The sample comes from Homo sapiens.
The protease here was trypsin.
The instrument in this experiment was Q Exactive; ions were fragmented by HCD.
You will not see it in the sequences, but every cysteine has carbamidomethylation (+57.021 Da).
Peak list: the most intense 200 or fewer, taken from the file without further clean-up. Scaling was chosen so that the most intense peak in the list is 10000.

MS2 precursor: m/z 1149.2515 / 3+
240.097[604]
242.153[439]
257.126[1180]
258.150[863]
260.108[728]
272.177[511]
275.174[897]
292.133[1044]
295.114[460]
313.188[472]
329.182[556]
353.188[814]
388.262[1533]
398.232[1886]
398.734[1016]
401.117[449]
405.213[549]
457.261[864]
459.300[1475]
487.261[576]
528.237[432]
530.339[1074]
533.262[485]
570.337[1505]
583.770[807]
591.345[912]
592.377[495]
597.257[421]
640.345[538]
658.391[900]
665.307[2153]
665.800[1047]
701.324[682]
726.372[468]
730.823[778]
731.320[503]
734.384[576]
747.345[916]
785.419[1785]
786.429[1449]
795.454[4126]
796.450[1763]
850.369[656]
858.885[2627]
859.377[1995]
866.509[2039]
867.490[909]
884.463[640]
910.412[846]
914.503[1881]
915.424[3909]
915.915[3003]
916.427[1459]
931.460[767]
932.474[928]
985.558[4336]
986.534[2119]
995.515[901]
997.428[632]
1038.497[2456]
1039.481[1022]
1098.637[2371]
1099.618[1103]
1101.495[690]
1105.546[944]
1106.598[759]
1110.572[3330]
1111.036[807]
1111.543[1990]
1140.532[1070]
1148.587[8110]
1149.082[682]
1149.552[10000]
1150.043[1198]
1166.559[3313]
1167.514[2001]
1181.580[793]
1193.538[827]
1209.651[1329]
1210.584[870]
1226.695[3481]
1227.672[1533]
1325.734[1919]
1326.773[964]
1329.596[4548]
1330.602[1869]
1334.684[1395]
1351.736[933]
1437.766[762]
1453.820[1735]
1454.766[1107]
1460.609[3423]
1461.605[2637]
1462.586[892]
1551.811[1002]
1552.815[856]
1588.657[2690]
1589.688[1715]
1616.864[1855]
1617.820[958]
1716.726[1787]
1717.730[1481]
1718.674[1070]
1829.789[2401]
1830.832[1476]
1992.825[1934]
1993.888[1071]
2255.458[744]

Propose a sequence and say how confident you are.
[-17.0265]-QLQEQHYQQYMQQLYQVQLAQQQAALQK, very strong

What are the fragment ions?
242.153 int. LQ
257.126 int. QQ
258.150 y2-NH3
260.108 int. MQ
275.174 y2
292.133 int. YQ
295.114 int. YM
313.188 int. QLA
353.188 b3
388.262 y3
405.213 int. QLY
459.300 y4
530.339 y5
583.770 b9²⁺
658.391 y6
665.307 b10²⁺
730.823 b11²⁺
731.320 b11²⁺ M+1
747.345 b6
850.369 b13-NH3²⁺
858.885 b13²⁺
910.412 b7
914.503 y8
915.424 b14²⁺
985.558 y9
1098.637 y10
1101.495 b17-H2O²⁺
1209.651 y11-NH3
1226.695 y11
1325.734 y12
1329.596 b10
1330.602 b10 M+1
1453.820 y13
1460.609 b11
1461.605 b11 M+1
1588.657 b12
1616.864 y14
1716.726 b13
1717.730 b13 M+1

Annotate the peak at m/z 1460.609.
Ion b11 is the peak at m/z 1460.609: the first 11 residues (QLQEQHYQQYM), charge 1+.